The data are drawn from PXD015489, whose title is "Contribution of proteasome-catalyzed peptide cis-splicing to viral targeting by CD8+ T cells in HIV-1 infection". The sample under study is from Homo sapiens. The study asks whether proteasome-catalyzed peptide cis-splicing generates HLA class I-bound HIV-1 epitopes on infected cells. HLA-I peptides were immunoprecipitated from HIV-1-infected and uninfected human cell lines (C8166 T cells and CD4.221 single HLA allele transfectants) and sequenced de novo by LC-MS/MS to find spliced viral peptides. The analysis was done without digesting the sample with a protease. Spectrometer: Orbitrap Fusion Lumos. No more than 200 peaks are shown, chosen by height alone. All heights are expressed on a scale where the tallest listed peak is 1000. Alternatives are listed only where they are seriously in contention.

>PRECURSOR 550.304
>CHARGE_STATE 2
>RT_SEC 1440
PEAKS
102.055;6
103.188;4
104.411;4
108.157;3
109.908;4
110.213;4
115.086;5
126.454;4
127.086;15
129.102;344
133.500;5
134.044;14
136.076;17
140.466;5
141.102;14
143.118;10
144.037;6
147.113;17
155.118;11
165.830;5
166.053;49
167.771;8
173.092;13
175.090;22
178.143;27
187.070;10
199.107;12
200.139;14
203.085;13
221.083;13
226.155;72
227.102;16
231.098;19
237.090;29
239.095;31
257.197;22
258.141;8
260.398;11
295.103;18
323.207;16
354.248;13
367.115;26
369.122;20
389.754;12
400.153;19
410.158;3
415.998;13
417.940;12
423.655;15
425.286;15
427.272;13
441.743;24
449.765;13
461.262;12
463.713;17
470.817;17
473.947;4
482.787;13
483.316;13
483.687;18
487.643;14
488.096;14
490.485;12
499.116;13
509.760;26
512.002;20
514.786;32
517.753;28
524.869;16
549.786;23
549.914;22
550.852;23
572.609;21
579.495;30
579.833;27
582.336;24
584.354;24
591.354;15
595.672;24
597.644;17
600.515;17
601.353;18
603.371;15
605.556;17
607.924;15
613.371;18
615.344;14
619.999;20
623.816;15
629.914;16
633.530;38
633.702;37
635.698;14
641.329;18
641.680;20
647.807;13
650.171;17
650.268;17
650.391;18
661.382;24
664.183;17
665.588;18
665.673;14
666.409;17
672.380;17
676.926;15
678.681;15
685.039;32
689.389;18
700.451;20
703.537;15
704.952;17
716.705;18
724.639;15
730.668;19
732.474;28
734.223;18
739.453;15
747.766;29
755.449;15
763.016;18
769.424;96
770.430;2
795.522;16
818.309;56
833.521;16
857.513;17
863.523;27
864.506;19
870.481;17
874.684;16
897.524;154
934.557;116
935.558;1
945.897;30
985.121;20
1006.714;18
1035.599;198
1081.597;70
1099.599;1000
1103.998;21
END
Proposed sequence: AMKKKIYAM(ox)
ID confidence: 99%
Molecular formula: C49H86N12O12S2
Matched intensity: 39%
Species: Homo sapiens
Residues whose order the peaks leave open: K5-I6
Fragment ions:
y1 166.053
y2 237.090
y3 400.153
y5 641.329
y6 769.424
y7 897.524
y8(2+) 514.786
b2 203.085
b6 700.451
b7 863.523
b8 934.557
y1-CH4SO 102.055
y2-CH4SO 173.092
y7-CH4SO 833.521
y8-CH4SO(2+) 482.787
a2 175.090
p 1099.599
imm Y 136.076
y6 13C 770.430
b8 13C 935.558